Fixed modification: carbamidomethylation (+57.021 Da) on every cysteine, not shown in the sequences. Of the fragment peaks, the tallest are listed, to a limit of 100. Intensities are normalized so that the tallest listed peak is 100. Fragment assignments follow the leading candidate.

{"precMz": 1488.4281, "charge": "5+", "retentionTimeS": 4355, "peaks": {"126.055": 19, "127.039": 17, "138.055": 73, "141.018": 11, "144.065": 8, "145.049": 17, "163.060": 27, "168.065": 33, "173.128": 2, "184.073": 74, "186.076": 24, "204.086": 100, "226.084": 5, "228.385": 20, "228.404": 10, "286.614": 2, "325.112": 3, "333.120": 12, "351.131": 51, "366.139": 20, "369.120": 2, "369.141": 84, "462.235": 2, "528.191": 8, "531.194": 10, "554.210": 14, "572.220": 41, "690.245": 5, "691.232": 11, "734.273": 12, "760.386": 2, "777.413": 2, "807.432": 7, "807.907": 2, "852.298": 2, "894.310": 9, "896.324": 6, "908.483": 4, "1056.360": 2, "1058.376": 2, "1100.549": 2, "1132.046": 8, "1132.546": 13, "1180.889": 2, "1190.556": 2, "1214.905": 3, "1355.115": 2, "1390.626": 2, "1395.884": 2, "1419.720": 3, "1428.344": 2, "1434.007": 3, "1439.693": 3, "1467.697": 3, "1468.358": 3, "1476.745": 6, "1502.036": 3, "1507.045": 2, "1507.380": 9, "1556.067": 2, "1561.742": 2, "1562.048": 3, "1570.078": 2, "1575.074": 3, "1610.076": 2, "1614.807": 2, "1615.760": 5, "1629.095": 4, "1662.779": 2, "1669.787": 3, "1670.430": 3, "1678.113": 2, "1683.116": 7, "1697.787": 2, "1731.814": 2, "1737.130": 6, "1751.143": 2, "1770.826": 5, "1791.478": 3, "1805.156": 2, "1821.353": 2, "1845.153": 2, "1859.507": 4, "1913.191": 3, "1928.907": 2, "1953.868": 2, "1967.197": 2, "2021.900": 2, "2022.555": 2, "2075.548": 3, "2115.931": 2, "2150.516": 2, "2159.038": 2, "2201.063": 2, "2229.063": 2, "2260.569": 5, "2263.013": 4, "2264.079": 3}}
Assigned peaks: nothing assigned
Putative peptide: not identified

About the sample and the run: Organisms in this study: Spodoptera frugiperda and Trichoplusia ni. Sample details: strain: Sf9; material: whole cell lysate; medium: IPL-41 medium without additives; time: 4 days; extract: tryptic glycopeptides, IP-HILIC enriched; fraction: IP-HILIC fraction 37. The digest was prepared with trypsin. Spectrometer: Orbitrap Exploris 480.